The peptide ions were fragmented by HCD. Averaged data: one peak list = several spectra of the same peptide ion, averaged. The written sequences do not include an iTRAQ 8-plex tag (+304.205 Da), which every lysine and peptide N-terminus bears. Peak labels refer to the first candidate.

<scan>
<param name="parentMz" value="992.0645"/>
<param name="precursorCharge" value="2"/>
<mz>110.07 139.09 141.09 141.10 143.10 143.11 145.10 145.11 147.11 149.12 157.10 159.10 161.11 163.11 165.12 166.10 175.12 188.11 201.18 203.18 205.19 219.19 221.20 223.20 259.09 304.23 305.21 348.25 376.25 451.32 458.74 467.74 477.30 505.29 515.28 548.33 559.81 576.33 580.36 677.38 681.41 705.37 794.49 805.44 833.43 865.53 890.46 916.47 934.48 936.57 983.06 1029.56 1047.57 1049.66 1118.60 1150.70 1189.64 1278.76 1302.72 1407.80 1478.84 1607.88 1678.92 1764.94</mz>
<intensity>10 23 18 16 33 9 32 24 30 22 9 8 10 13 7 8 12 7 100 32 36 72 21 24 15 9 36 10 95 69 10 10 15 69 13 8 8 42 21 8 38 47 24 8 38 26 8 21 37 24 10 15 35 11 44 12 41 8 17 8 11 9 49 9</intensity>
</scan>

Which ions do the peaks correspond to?
305.21 cleaved tag | 348.25 a1 | 376.25 b1 | 451.32 y1 | 477.30 a2 | 505.29 b2 | 548.33 a3 | 576.33 b3 | 580.36 y2 | 677.38 a4 | 681.41 y3 | 705.37 b4 | 794.49 y4 | 805.44 a5 | 833.43 b5 | 865.53 y5 | 916.47 b6-H2O | 934.48 b6 | 936.57 y6 | 983.06 parent-H2O(2+) | 1029.56 b7-H2O | 1047.57 b7 | 1049.66 y7 | 1118.60 b8 | 1150.70 y8 | 1189.64 b9 | 1278.76 y9 | 1302.72 b10 | 1407.80 y10 | 1478.84 y11 | 1607.88 y12

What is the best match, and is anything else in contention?
AEAEQTLAALTEK, probability 99%

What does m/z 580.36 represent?
Identity of m/z 580.36: y2 - the last 2 residues (EK), charge 1+.

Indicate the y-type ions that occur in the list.
y1, y2, y3, y4, y5, y6, y7, y8, y9, y10, y11 and y12.